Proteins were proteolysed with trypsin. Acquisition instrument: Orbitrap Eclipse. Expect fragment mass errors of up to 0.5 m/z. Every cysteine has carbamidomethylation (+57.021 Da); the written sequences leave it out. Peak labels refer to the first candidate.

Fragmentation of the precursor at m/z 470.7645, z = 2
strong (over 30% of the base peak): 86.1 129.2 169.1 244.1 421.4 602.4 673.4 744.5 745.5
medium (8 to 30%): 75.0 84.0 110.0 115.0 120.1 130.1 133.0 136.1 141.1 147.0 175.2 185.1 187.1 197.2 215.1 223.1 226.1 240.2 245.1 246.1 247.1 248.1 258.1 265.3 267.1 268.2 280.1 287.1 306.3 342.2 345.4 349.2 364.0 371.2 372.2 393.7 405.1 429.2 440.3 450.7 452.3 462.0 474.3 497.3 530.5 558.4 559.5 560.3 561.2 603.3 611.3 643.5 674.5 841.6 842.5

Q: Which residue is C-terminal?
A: Arginine, i.e. R.

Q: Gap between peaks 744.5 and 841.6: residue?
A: A difference of 97.1 is observed; it matches proline (P), residue mass 97.1.

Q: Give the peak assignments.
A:
175.2	y(1) +R
345.4	y(3) +GL
474.3	y(4) +E
602.4	y(6) +GA
673.4	y(7) +A
744.5	y(8) +A
841.6	y(9) +P
421.4	y(9)^2
197.2	b(2) +VP
268.2	b(3) +A
169.1	a(2)
240.2	a(3)
462.0	p-H2O^2
86.1	imm L/I
603.3	y(6) iso1
674.5	y(7) iso1
745.5	y(8) iso1
842.5	y(9) iso1

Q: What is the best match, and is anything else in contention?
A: VPAAGAEGLR
Certainty: secure